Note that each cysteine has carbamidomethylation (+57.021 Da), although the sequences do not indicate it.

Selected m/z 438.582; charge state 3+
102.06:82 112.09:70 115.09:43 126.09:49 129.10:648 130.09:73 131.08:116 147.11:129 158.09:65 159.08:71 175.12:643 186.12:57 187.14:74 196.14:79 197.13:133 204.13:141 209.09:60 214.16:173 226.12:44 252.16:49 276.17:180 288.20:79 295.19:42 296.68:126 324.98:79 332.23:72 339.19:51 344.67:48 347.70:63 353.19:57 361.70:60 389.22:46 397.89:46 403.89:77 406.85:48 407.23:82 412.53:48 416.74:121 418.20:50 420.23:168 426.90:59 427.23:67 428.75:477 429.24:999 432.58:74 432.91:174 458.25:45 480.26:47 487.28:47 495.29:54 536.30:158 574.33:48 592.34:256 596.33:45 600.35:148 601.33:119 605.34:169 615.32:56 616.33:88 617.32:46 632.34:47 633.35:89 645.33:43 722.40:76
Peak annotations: {"y1 +K": 147.11, "y2 +G": 204.13, "y3 +K": 332.23, "y4 +Y": 495.29, "y5 +P": 592.34, "y5^2": 296.68, "y8^2 +PPE": 458.25, "y9^2 +R": 536.30, "y10^2 +K": 600.35, "b6": 722.40, "b6^2": 361.70, "y1-18": 129.10, "y1-17": 130.09, "y2-18": 186.12, "b2-17": 226.12, "b6-17^2": 353.19, "precursor-18^3": 432.58, "precursor-17^3": 432.91, "internal-PYK": 389.22, "internal-RPPE": 480.26, "imm E": 102.06, "imm R-17": 112.09}
Candidate: NKRPPEPYKGK [99%]
PTMs: none | Formula: C59H96N18O16 | Share of listed intensity explained: 34% | Backbone bonds with an ion: 8 of 10 | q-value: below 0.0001 | From protein: Large ribosomal subunit protein uL6c (rpl6, D1J738) | Protein positions: 150-160 | Measured neutral mass: 1312.724 Da | Order taken from the database: P4-E6

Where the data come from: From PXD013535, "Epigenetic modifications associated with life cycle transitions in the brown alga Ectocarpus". Source organism: Ectocarpus siliculosus. Experimental condition: strain: Ec32; material: histones from isolated nuclei; extract: acid-extracted histones, SDS-PAGE gel band, protease digest. Proteolytic enzyme: trypsin. The measurements used Q Exactive HF-X as the mass spectrometer and HCD for fragmentation.